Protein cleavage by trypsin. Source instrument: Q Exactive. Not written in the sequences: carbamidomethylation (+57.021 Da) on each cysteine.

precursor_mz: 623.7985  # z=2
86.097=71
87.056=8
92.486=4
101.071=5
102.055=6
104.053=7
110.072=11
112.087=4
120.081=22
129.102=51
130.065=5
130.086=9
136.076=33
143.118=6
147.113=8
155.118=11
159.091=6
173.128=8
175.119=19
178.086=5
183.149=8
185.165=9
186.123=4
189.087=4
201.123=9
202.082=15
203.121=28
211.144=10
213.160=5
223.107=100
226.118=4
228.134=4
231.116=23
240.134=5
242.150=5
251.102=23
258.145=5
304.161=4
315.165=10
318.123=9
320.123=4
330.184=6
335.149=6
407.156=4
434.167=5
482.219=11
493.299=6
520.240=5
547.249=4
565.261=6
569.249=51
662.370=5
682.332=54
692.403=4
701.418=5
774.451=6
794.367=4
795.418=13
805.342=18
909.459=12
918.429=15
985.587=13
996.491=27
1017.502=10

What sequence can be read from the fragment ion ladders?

A neutral mass of 1245.582 Da follows from the precursor at m/z 623.7985 with charge 2+.

For the y series, read from the C-terminus and start from water plus a proton (19.018):
y1 175.119: +156.101 = R
y2 335.149: +160.030 = C(+57.02)
y3 482.219: +147.070 = F
y4 569.249: +87.030 = S
y5 682.332: +113.083 = L/I
y6 795.418: +113.086 = L/I
y7 909.459: +114.041 = N
y8 996.491: +87.032 = S
Mass difference, last y ion to MH+: 250.10 = a gap consistent with S + Y

Beginning at a proton (1.007), read the b ions from the N-terminus:
b2 251.102: +250.095 = a gap consistent with S + Y
b? 565.261: +314.159 = a gap consistent with K + W

Result: [gap 250.095]SNLLSFCR, incomplete where a mass is shown. Any L could be I.

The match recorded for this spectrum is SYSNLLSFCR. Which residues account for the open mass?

- SY: calculated 250.095, observed 250.095
Whole peptide: calculated 1245.581 Da, measured 1245.582.

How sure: secure
Explained peaks: 175.119: y1, 335.149: y2, 482.219: y3, 569.249: y4, 682.332: y5, 795.418: y6, 909.459: y7, 996.491: y8, 251.102: b2, 565.261: b5, 318.123: y2-NH3, 320.123: b3-H2O, 434.167: b4-H2O, 547.249: b5-H2O, 223.107: a2, 173.128: LS-CO internal, 201.123: LS internal, 202.082: SN internal, 228.134: NL internal, 315.165: SNL internal, 86.097: L/I immonium, 87.056: N immonium, 112.087: R-NH3 immonium, 120.081: F immonium, 136.076: Y immonium